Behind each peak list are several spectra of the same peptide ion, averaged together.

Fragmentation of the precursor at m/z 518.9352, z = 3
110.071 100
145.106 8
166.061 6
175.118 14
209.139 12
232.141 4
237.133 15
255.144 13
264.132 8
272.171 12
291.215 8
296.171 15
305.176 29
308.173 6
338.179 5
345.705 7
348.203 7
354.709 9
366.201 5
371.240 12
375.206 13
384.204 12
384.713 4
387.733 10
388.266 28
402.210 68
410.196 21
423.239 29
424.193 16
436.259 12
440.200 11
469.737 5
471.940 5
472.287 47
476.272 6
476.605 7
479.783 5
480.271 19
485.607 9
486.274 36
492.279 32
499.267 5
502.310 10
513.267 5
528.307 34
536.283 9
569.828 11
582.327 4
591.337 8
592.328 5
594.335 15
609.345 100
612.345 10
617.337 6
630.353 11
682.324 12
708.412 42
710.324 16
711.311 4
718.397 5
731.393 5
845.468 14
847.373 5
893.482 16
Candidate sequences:
1) [iTRAQ4plex]-SST[Phospho]PLHVHTVPR, probability 0.80
2) [iTRAQ4plex]-SS[Phospho]TPLHVHTVPR, probability 0.15
Too few site-determining ions to place the modification firmly.
Source protein: Transcription factor ETV6 (Etv6, P97360)
Organism: Mus musculus
Matched peaks, assuming the first:
y1 +R: 175.118
y2 +P: 272.171
y3 +V: 371.240
y4 +T: 472.287
y5 +H: 609.345
y5^2: 305.176
y6 +V: 708.412
y6^2: 354.709
y7 +H: 845.468
y7^2: 423.239
y8^2 +L: 479.783
y9^2 +P: 528.307
b1 +[iTRAQ4plex]-S: 232.141
b5: 710.324
b6 +H: 847.373
b6^2: 424.193
y2-NH3: 255.144
y5-H2O: 591.337
y5-H2O^2: 296.171
y6-H2O^2: 345.705
y10-H3PO4^2: 569.828
b3-H3PO4: 402.210
b4-H3PO4: 499.267
b5-H3PO4: 612.345
b6-H3PO4^2: 375.206
a5: 682.324
p-H3PO4^3: 486.274
internal HV-CO: 209.139
internal HV: 237.133
internal VHT: 338.179
internal PLH: 348.203
H immonium: 110.071
intact tag: 145.106

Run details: The sample was prepared from Mus musculus. Which fragmentation method? HCD.